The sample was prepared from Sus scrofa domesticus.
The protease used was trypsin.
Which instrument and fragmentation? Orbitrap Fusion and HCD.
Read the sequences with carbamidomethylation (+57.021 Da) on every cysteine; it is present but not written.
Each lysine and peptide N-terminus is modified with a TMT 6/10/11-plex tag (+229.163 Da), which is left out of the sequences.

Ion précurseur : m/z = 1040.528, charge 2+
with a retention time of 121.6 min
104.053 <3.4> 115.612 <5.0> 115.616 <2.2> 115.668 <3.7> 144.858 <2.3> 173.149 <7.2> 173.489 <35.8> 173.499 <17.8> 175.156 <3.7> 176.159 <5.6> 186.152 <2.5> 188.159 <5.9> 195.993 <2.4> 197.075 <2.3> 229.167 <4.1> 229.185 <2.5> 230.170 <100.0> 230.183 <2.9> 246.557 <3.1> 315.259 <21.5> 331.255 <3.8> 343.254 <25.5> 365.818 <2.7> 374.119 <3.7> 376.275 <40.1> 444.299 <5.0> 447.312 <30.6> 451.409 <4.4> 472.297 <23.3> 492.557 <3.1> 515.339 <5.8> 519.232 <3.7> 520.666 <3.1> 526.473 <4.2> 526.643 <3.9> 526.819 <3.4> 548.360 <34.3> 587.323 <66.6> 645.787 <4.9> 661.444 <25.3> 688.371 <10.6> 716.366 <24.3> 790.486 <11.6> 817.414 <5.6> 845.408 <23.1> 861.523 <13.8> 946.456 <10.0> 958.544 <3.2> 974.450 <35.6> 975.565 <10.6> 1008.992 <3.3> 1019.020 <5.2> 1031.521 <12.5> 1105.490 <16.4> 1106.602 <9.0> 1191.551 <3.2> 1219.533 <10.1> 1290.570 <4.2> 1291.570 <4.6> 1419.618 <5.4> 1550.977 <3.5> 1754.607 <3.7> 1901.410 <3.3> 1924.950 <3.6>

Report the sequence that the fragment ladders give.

The uncharged mass of the precursor at m/z 1040.528 (2+) is 2079.041 Da.

y series from the C-terminal end, starting value H2O + H+ (19.018):
y1 376.275: +357.257 = K(+229.16)
y2 447.312: +71.037 = A
y3 548.360: +101.048 = T
y4 661.444: +113.084 = L/I
y5 790.486: +129.042 = E
y6 861.523: +71.037 = A
y7 975.565: +114.042 = N
y8 1106.602: +131.037 = M
Remainder from the last y ion to MH+: 973.45 = a gap that this step does not resolve

b ladder, starting at 1.007 for a proton, read from the N-terminus:
b1 343.254: +342.247 = L/I with the terminal +229.16
b2 472.297: +129.043 = E
b3 587.323: +115.026 = D
b4 716.366: +129.043 = E
b5 845.408: +129.042 = E
b6 974.450: +129.042 = E
b7 1105.490: +131.040 = M
b8 1219.533: +114.043 = N
b9 1290.570: +71.037 = A
b10 1419.618: +129.048 = E

Record: peptide LEDEEEMNAELTAK, matched; mass 2079.045 Da, calculated. Telling L from I takes more than these masses.

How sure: secure
Peak identities: [(230.170, "tag ion"), (587.323, "b3"), (376.275, "y1"), (974.450, "b6"), (548.360, "y3"), (447.312, "y2"), (343.254, "b1"), (661.444, "y4"), (716.366, "b4"), (472.297, "b2"), (845.408, "b5"), (315.259, "a1"), (1105.490, "b7"), (861.523, "y6"), (1031.521, "prec-H2O^2"), (790.486, "y5"), (975.565, "y7"), (688.371, "a4"), (1219.533, "b8"), (946.456, "a6"), (1106.602, "y8"), (817.414, "a5"), (1419.618, "b10"), (444.299, "a2"), (1291.570, "b9 M+1"), (1290.570, "b9"), (374.119, "internal EDE"), (104.053, "M immonium"), (958.544, "y7-NH3")]